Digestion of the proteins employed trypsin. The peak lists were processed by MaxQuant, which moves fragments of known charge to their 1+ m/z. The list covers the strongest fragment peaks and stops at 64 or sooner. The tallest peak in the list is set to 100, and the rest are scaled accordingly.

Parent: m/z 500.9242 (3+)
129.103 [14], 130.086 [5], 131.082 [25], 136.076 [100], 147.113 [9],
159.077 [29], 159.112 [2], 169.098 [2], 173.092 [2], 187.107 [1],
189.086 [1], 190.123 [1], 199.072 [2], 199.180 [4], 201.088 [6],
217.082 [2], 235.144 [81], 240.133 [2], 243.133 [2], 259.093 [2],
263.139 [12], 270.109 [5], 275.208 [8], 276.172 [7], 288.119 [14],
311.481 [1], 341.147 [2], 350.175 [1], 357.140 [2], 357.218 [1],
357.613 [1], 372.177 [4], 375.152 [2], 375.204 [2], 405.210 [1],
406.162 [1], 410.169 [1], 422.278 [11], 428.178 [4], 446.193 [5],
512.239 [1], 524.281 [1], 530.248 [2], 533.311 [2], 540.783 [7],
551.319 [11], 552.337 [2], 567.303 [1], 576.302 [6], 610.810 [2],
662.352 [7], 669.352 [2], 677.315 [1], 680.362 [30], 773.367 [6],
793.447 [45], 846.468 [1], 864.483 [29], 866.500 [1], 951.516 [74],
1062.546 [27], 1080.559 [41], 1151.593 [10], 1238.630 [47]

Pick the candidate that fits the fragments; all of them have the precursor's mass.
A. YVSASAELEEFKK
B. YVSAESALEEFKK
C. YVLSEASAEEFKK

Answer: B
Matches among the b and y ions: 14 for A, 16 for B and 8 for C.

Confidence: very high
Peak annotations: y1-H2O 129.103, y1-NH3 130.086, SA-CO internal 131.082, immonium Y 136.076, y1 147.113, SA internal 159.077, VS-CO internal 159.112, VS-H2O internal 169.098, AE-CO internal 173.092, VS internal 187.107, ES-CO internal 189.086, ES-H2O internal 199.072, AE internal 201.088, ES internal 217.082, a2 235.144, LE internal 243.133, EE internal 259.093, b2 263.139, SAE-H2O internal 270.109, y2 275.208, FK internal 276.172, SAE internal 288.119, b3 350.175, LEE internal 372.177, SAES internal 375.152, EEF internal 406.162, y3 422.278, y4-H2O 533.311, y9(2+) 540.783, y4 551.319, y10(2+) 576.302, y11-H2O(2+) 610.810, y5-H2O 662.352, y12(2+) 669.352, y5 680.362, y6 793.447, y7-H2O 846.468, y7 864.483, y8 951.516, y9-H2O 1062.546, y9 1080.559, y10 1151.593, y11 1238.630